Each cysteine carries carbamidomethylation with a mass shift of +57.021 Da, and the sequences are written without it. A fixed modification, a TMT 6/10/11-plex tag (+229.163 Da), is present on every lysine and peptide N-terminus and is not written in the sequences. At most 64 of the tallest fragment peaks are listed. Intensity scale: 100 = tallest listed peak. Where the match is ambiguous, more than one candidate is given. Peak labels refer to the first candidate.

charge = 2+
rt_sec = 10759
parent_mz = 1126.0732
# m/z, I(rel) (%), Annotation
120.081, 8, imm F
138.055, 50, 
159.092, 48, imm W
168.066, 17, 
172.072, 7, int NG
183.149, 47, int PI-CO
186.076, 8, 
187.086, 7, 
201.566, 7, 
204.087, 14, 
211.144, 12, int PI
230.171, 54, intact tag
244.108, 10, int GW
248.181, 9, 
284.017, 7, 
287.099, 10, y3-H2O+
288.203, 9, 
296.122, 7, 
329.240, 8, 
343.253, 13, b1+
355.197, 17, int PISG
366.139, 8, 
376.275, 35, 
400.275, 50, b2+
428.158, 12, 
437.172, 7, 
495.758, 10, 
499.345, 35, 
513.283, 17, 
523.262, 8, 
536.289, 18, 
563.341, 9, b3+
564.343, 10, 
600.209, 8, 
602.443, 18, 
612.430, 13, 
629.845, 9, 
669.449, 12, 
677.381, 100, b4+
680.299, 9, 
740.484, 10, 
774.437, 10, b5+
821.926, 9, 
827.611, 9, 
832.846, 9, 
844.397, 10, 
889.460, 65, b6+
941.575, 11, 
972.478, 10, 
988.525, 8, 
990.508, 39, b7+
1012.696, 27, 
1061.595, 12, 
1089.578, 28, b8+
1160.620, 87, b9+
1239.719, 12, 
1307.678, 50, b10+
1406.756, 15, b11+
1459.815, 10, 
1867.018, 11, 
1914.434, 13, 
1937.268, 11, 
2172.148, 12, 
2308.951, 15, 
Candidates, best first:
* IGYNPDTVAFVPISGWNGD, 0.90
Modified residues: only the fixed ones; Chemical formula: C101[13C]4H152N23[15N]O31; Monoisotopic mass: 2250.1160 Da; Bond coverage: 11 of 18; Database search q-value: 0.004; Observed mass: 2250.132 Da; Peptide ends: one end was not made by the enzyme

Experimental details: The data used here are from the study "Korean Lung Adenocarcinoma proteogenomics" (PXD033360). Species: Homo sapiens. Sample conditions: material: lung tissue; clinical group: never-smoker lung adenocarcinoma without EGFR or ALK alteration; extract: tryptic peptides, high-pH reversed-phase fraction, global proteome; fraction: 10. The digesting enzyme was trypsin. Instrument: Q Exactive; fragmentation: HCD.